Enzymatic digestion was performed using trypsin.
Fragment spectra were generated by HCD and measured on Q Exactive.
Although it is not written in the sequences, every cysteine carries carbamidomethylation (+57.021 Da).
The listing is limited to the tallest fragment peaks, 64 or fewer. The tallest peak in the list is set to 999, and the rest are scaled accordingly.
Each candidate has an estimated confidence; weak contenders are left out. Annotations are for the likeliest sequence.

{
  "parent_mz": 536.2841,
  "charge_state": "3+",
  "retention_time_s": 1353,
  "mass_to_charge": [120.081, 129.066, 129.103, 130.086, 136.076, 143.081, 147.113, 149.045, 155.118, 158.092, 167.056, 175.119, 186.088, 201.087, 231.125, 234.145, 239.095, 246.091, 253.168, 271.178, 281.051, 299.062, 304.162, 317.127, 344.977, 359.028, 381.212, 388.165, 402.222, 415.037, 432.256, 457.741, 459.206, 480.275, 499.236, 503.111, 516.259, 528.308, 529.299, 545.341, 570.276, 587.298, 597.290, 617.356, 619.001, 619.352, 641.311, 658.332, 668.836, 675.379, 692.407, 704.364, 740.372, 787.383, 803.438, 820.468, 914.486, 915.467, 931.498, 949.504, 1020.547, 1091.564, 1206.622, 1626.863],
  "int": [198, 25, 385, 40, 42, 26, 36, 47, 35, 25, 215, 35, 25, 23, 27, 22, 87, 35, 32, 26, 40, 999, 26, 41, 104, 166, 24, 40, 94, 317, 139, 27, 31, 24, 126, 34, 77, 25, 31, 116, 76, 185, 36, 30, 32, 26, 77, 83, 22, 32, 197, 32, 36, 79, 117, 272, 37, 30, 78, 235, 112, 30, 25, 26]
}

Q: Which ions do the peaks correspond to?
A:
120.081  imm. F
129.103  y1-H2O
130.086  y1-NH3
143.081  internal AA
147.113  y1
158.092  internal NA-CO
186.088  internal NA
201.087  internal AE
246.091  internal MN
253.168  b3-H2O
271.178  b3
317.127  internal AMN
388.165  internal AAMN
402.222  b4
432.256  y3
499.236  b5-NH3
516.259  b5
528.308  y4-NH3
545.341  y4
570.276  b6-NH3
587.298  b6
641.311  b7-NH3
658.332  b7
668.836  y11++
675.379  y5-NH3
692.407  y5
704.364  y12++
787.383  b8
803.438  y6-NH3
820.468  y6
931.498  y7-H2O
949.504  y7
1020.547  y8

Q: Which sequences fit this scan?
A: KAAMNAAEQFIREK
ID confidence: 99%
Next best: none in contention

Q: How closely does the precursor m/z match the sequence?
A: The m/z calculates to 536.2838, so the error is +0.5 ppm.

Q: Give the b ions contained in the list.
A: b3, b4, b5, b6, b7 and b8.

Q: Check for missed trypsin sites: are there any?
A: Number missed: 2, directly after K1 and R12.

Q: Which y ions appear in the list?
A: y1, y3, y4, y5, y6, y7, y8, y11 and y12.